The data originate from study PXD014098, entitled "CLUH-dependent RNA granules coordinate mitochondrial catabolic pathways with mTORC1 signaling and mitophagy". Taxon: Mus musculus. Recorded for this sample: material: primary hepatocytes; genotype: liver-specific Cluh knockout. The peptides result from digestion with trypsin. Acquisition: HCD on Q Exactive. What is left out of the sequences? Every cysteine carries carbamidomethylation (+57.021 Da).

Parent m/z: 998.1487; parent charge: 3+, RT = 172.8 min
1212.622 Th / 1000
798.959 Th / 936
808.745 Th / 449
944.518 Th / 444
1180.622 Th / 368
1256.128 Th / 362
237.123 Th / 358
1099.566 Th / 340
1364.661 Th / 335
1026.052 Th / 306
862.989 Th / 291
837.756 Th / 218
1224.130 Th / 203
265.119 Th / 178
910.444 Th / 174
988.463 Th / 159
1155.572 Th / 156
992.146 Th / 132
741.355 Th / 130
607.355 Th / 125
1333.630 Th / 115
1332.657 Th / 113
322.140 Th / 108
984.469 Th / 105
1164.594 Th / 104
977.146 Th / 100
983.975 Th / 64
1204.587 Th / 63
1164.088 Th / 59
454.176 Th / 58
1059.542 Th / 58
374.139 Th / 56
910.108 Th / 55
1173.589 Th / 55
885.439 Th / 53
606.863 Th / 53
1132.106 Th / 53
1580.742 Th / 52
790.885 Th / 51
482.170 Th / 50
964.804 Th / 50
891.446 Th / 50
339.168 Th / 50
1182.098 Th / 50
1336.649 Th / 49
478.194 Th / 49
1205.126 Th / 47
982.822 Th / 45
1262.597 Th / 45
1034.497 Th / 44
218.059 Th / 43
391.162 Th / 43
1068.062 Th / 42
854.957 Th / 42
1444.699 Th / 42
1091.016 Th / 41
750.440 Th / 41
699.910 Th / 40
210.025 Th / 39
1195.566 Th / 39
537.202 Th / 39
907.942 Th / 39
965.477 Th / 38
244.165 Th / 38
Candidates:
* TYGCSPEM[Oxidation]YYQPTSVGEVREVLALAR: 99%
Formula: C130H202N34O43S2
Precursor error: +4.6 ppm
Matched intensity: 70%
Bond coverage: 13 of 25
Source protein: L-gulonolactone oxidase (Gulo, P58710)
Residues: 16-41
Protein's organism: Mus musculus
Residues the ladder does not order: T1-Y2, S14-V15, G16-R26
What each peak is:
y21++: 1212.622
y15++: 798.959
y17++: 944.518
y21-CH4SO++: 1180.622
y22++: 1256.128
a2: 237.123
y19++: 1099.566
y24++: 1364.661
y18++: 1026.052
y16++: 862.989
y22-CH4SO++: 1224.130
b2: 265.119
y24+++ isotope: 910.444
y20-NH3++: 1155.572
p-H2O+++: 992.146
y24-CH4SO++: 1332.657
b3: 322.140
y20++ isotope: 1164.594
y20++: 1164.088
a4: 454.176
int(PEM[Oxidation]): 374.139
y24+++: 910.108
y11++: 606.863
b4: 482.170
int(GC): 218.059
y14++: 750.440
y13++: 699.910
int(PEM[Oxidation]Y): 537.202